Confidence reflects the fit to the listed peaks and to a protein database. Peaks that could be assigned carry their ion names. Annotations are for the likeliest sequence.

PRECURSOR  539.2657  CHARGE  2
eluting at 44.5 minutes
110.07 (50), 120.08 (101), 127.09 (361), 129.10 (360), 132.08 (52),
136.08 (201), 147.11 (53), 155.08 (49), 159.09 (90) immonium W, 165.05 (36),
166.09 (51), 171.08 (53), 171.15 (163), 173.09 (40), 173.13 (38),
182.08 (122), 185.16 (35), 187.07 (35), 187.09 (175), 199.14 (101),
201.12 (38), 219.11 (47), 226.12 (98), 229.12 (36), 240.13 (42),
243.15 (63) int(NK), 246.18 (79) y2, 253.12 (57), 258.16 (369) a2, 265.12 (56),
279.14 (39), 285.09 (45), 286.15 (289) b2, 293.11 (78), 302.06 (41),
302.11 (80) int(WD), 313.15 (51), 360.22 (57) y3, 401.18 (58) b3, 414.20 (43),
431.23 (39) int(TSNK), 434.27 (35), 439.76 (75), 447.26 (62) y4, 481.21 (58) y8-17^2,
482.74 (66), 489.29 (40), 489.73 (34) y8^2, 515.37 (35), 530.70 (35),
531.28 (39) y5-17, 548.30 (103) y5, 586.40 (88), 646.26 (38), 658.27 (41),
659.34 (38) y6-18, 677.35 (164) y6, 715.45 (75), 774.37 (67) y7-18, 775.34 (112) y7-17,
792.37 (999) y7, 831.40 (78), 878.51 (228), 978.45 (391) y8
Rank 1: VWDETSNKV (99%)
Modifications: none
Formula: C47H72N12O17
Monoisotopic mass: 1076.5138 Da
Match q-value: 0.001
Protein match: SH3 domain-binding protein 2 (SH3BP2, P78314)
Protein positions: 500-508
Protein's organism: Homo sapiens
Neutral mass: 1076.517 Da
Order not fixed by the main ion series: K8-V9

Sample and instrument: The origin of the sample is Homo sapiens. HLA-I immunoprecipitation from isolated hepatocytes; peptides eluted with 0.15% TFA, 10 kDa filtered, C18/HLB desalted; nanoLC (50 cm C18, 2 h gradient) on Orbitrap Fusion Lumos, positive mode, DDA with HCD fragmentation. The sample: extract: HLA-I bound peptides (immunoprecipitation). The workflow contained no protease digestion step. The instrument was Orbitrap Fusion Lumos, and the fragmentation method was HCD.